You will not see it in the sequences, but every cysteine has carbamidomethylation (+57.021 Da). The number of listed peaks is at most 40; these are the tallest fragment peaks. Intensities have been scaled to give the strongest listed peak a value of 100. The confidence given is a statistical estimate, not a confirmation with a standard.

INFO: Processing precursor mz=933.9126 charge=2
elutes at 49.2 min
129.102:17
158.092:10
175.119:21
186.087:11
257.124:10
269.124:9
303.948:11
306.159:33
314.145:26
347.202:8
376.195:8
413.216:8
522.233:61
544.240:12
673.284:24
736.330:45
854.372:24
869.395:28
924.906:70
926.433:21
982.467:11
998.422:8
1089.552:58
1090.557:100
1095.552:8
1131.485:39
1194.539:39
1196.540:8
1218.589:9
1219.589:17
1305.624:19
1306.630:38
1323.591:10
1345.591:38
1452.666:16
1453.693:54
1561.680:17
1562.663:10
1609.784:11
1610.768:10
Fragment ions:
y1 +R	175.119
y2 +M	306.159
y4 +SE	522.233
y6 +VD	736.330
y8 +FD	998.422
y10 +PV	1194.539
y11 +E	1323.591
b4	544.240
b5 +E	673.284
b7 +PV	869.395
b9 +FD	1131.485
b11 +VD	1345.591
b13 +SE	1561.680
y1-17	158.092
b2-17	269.124
precursor-18^2	924.906
Best match: EREEEPVFDVDSEMR
Certainty: 99%
Could also be: none
Bond coverage: 7 of 14
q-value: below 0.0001
Organism: Mus musculus
Neutral mass: 1865.811 Da
Order taken from the database: E1-E4, P6-V7, F8-D9, V10-D11, S12-E13
Looks chimeric with: NAAGVFSEPSESTGAITAR, charge 2, m/z 932.95; its peaks: b2 186.087, b3 257.124, b4 314.145, y3 347.202, b5 413.216, y11 1089.552, y12 1218.589, y13 1305.624

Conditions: Sampled organism(s): Mus musculus. Peptides were generated by digestion with trypsin. Mass spectrometer Q Exactive HF, fragmentation HCD.